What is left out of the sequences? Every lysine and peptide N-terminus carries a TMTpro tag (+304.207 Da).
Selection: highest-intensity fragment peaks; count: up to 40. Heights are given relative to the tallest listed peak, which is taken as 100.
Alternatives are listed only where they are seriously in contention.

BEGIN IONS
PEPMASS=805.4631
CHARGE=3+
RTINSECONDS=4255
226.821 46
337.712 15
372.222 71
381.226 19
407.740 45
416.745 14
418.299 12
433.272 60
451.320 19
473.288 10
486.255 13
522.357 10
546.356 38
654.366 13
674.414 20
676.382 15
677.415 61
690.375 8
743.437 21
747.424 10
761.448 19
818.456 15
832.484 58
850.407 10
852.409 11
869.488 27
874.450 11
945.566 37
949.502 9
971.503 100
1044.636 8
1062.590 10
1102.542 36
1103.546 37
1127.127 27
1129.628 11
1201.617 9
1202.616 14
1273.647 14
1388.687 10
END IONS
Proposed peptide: IEEAAMLAGKDPEK
Certainty: high
Monoisotopic mass: 2413.3708 Da | Matched intensity: 18% | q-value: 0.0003 | Protein: Elongation factor G-binding protein C-terminal treble-clef zinc-finger domain-containing protein (Bd3676, Q6MH80) | Protein's organism: Bdellovibrio bacteriovorus
Annotated peaks: {"b1": 418.299, "y1": 451.320, "b3": 676.382, "y3": 677.415, "b4": 747.424, "b5": 818.456, "b11(2+)": 869.488, "b6": 949.502, "b7": 1062.590}
Likely co-fragmented peptide: QLQSALVETAQNNQDAVMPGYTHLQR, 4+, precursor 804.91. Ions: b2 546.356, y5 654.366, b3 674.414, b4 761.448, b5 832.484, y7 874.450, b6 945.566, y8 971.503, b7 1044.636, y9 1102.542, y10 1201.617

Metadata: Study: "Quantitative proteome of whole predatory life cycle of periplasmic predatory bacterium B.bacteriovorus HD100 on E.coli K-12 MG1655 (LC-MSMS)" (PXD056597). The specimen is from Bdellovibrio bacteriovorus HD100. Experimental condition: strain: HD100 and K-12 MG1655; material: cell pellet; genotype: wild type; medium: Ca/HEPES buffer. Protease: trypsin. The mass spectrometer was Orbitrap Fusion Lumos.